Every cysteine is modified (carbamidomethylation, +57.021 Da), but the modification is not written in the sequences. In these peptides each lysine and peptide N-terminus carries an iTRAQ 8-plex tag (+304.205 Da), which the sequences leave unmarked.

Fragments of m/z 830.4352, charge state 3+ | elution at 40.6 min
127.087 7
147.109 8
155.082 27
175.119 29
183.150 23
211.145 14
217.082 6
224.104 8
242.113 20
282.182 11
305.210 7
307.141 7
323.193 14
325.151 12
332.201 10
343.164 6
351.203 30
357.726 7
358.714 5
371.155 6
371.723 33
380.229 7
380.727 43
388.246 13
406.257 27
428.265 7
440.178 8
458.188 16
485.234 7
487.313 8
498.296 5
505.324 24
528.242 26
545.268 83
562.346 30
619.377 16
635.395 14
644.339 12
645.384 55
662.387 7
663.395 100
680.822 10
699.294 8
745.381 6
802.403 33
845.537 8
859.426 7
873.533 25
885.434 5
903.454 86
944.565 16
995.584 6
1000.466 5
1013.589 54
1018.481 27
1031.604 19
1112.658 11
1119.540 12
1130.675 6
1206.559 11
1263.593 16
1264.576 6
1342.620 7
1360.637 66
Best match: TVGTPLASVPGSTNTGTVPGSER
P(correct): 99%
Competing matches: nothing close
Modified residues: only the fixed ones | Elemental formula: C98[13C]7H177N30[15N]O38 | Theoretical neutral mass: 2488.3076 Da | Precursor error: -9.6 ppm | Explained intensity: 64% | Cleavages seen: 14 of 22 | Precursor neutral mass: 2488.284 Da
Matched peaks: 663.395 -> b4 | 903.454 -> y9 | 545.268 -> y5 | 645.384 -> b4-H2O | 1013.589 -> b8-H2O | 802.403 -> y8 | 562.346 -> b3 | 175.119 -> y1 | 155.082 -> internal PG | 406.257 -> b1 | 528.242 -> y5-NH3 | 873.533 -> b6 | 505.324 -> b2 | 183.150 -> internal PL-CO | 242.113 -> internal PGS | 1031.604 -> b8 | 944.565 -> b7 | 211.145 -> internal PL | 644.339 -> y6 | 1112.658 -> b9-H2O | 282.182 -> internal PLA | 487.313 -> b2-H2O | 845.537 -> a6 | 224.104 -> internal PGS-H2O | 1342.620 -> y14-NH3 | 305.210 -> intact tag | 127.087 -> internal PG-CO | 1130.675 -> b9 | 745.381 -> y7 | 371.155 -> internal PGSE | 217.082 -> internal SE | 885.434 -> y9-H2O | 1000.466 -> y10-NH3

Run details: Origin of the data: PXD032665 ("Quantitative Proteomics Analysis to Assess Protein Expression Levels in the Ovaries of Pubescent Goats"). This one is from Capra hircus. The sample: strain: Anhui white goat; material: ovary; itraq mix: prepubertal and pubertal ovaries. The protease used was trypsin. Spectra were acquired on Q Exactive HF.